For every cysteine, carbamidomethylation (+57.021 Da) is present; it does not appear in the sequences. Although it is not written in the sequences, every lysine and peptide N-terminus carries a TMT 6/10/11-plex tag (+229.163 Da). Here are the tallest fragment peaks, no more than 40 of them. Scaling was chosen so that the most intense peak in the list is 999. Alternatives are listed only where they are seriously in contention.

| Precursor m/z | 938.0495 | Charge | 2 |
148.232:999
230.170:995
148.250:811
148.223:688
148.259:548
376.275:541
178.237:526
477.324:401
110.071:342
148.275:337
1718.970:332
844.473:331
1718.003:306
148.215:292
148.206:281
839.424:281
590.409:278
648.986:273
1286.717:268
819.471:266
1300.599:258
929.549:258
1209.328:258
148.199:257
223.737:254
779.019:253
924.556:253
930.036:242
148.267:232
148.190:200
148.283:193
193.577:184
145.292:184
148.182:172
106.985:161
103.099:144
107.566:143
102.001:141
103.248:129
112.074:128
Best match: AQTSLNVLNDLTK
ID confidence: 90%
Chemical formula: C76[13C]8H145N19[15N]2O26; Calculated monoisotopic mass: 1874.0879 Da; Mass error: -1.8 ppm; Explained intensity: 21%; Bonds covered: 5 of 12; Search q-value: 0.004; Protein match: Utrophin (UTRN, A0ABI7X2K6); Location: 933-945; Species: Felis catus; Stretches of unproven order: A1-N6, V7-L8, N9-D10
Peak annotations: {"y1": 376.275, "y2": 477.324, "y3": 590.409, "y5": 819.471, "b6": 844.473, "intact tag": 230.170}

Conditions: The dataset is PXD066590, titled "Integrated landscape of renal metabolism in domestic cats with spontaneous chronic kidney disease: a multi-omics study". Sample from Felis catus. Conditions of this sample: material: kidney medulla. Digestion enzyme: trypsin. Recorded on Orbitrap Fusion Lumos.